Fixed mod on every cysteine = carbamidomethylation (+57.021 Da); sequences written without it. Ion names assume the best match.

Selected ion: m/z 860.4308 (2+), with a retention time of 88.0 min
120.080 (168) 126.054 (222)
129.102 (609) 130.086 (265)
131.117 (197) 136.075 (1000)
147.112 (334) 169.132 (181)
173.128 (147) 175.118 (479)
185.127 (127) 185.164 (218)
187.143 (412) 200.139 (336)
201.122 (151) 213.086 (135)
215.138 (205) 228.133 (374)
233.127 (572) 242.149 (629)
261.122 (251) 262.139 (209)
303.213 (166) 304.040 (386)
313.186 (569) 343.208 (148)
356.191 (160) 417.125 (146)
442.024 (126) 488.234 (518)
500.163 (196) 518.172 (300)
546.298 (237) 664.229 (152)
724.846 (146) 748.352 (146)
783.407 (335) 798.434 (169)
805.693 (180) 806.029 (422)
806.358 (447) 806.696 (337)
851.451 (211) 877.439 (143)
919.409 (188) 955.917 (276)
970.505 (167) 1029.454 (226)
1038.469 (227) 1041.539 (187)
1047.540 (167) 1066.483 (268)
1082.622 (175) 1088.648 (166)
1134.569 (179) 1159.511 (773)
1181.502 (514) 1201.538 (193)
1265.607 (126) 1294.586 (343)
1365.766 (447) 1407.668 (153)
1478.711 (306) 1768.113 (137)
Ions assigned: 120.080: imm. F; 175.118: y1; 242.149: b2; 303.213: y2; 313.186: b3; 546.298: y5; 919.409: y8; 1066.483: y9; 1181.502: y10; 1294.586: y11; 1407.668: y12; 1478.711: y13
Suggested sequence: LQALLDFEEDGGEKR
Est. probability: 99%
Other possibilities: none
Modified residues: none; Molecular formula: C74H118N20O27; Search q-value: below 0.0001; From protein: Major vault protein (MVP, A0A671WGR6); Position in protein: 136-150; Taxon: Sparus aurata; Neutral mass: 1718.847 Da

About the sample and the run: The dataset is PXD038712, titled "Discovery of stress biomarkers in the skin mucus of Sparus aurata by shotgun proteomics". Sampled organism(s): Sparus aurata. Recorded for this sample: material: skin mucus; treatment: hypoxia. The peptides result from digestion with trypsin. Data were collected on Q Exactive.